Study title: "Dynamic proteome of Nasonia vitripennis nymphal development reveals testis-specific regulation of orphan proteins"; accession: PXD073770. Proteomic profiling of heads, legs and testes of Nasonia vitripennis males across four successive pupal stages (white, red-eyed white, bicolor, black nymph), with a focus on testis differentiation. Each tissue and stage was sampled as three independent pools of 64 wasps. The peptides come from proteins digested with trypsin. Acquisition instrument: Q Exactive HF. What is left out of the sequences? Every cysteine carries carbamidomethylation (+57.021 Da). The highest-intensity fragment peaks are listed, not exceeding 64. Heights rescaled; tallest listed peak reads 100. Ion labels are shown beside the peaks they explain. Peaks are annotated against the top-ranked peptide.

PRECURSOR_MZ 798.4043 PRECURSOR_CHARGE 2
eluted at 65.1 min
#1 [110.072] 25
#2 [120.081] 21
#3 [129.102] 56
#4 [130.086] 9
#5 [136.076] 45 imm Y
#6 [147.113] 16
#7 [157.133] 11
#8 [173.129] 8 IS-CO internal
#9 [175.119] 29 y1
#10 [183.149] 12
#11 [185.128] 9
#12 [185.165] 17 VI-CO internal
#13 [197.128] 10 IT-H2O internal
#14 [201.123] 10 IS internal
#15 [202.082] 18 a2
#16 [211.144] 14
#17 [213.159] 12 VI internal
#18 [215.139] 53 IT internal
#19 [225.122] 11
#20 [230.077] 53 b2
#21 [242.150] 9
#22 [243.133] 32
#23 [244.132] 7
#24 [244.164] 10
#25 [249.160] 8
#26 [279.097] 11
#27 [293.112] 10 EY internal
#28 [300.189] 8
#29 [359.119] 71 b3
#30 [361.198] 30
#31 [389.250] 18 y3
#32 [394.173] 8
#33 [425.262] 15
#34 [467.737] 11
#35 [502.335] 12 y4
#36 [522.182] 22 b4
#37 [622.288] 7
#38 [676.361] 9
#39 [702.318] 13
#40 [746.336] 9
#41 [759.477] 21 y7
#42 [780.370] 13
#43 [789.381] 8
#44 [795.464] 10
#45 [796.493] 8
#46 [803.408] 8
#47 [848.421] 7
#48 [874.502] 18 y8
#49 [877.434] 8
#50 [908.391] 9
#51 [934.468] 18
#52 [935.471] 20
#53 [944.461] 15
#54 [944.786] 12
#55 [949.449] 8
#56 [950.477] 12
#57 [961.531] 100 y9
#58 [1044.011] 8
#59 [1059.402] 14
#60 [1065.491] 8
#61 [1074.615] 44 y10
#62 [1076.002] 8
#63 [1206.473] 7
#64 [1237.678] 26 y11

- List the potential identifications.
  * NDEYISDSAVITIR, very likely, 90%

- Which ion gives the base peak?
  m/z 961.531: y9, the last 9 residues (SDSAVITIR), charge 1+.

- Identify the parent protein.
  Rab GDP dissociation inhibitor (A0A7M7Q2W4), residues 193 to 206 (other genes whose proteins hold it: 1).